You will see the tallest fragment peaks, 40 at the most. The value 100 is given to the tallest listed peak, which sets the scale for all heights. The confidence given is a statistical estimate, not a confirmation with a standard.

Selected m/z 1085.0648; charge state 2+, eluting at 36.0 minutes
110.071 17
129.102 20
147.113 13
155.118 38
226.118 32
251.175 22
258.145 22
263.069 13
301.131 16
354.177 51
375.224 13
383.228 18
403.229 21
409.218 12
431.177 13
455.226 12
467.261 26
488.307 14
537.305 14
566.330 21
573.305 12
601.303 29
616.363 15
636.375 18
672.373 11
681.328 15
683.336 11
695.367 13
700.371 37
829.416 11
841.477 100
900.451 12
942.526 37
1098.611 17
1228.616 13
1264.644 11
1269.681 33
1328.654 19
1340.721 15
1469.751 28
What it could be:
1) [+26.0157]-LKDM[+15.9949]AVEAGNGVTPQQLVEK, probability 0.90
Precursor error: +0.2 ppm | Intensity explained: 82% | Cleavages seen: 12 of 19 | Observed mass: 2168.115 Da | Order taken from the database: L1-D3, M4-A5, G9-N10, G11-V12, P14-Q15, V18-E19
Matched peaks:
129.102  y1-18
147.113  y1
226.118  internal PQ
251.175  b2-17
258.145  y2-18
263.069  internal DM[+15.9949]
354.177  internal PQQ
375.224  y3
383.228  b3
455.226  internal TPQQ
467.261  internal PQQL
488.307  y4
537.305  b5-64
566.330  internal PQQLV
573.305  a5
601.303  b5
616.363  y5
636.375  b6-64
672.373  a6
683.336  b6-17
695.367  internal PQQLVE
700.371  b6
829.416  b7
841.477  y7
900.451  b8
942.526  y8
1098.611  y10
1269.681  y12
1328.654  b13
1340.721  y13
1469.751  y14

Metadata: Organism: Prevotella intermedia ATCC 25611 = DSM 20706. Conditions of this sample: strain: ATCC 25611; medium: brain-heart infusion and tryptic soy broth with hemin, vitamin K and cysteine; time: 24 h growth. Proteolytic enzyme: trypsin. Analysis was carried out on Orbitrap Fusion Lumos.